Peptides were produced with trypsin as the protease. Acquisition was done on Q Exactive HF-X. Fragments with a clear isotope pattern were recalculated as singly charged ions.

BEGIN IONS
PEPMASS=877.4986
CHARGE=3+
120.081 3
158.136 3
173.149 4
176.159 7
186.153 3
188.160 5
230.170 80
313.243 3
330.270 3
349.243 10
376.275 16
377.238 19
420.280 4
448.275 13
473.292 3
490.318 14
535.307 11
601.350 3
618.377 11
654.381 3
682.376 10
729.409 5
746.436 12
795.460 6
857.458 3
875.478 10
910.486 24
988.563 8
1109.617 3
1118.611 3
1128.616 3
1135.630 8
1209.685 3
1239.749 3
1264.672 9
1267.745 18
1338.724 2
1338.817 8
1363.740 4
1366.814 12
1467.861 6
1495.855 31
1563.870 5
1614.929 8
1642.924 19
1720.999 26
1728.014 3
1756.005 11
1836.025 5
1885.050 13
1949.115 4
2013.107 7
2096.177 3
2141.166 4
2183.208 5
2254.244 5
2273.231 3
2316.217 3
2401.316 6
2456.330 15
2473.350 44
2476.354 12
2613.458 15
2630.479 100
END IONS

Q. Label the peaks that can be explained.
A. 376.275 (y1), 490.318 (y2), 618.377 (y3), 746.436 (y4), 875.478 (y5), 988.563 (y6), 1135.630 (y7), 1264.672 (y8), 1363.740 (y9), 1720.999 (y10), 1836.025 (y11), 1949.115 (y12), 2096.177 (y13), 2183.208 (y14), 2254.244 (y15), 377.238 (b1), 448.275 (b2), 535.307 (b3), 682.376 (b4), 795.460 (b5), 910.486 (b6), 1267.745 (b7), 1366.814 (b8), 1495.855 (b9), 1642.924 (b10), 1756.005 (b11), 1885.050 (b12), 2013.107 (b13), 2141.166 (b14), 473.292 (y2-NH3), 601.350 (y3-NH3), 729.409 (y4-NH3), 1118.611 (y7-NH3), 349.243 (a1), 420.280 (a2), 654.381 (a4), 1239.749 (a7), 1338.817 (a8), 1467.861 (a9), 1614.929 (a10), 1728.014 (a11), 2630.479 (precursor), 120.081 (immonium F), 230.170 (intact tag)

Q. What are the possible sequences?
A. [+229.1629]-FASFIDK[+229.1629]VQ[+0.9840]FLEQQNK[+229.1629], 99%

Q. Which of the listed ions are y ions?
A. y1, y2, y3, y4, y5, y6, y7, y8, y9, y10, y11, y12, y13, y14 and y15.

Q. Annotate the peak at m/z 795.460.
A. Assignment for m/z 795.460: b5, i.e. the first 5 residues (FASFI), charge 1+.

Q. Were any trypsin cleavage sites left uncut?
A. 1; cleavage was missed after K7.

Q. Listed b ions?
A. b1, b2, b3, b4, b5, b6, b7, b8, b9, b10, b11, b12, b13 and b14.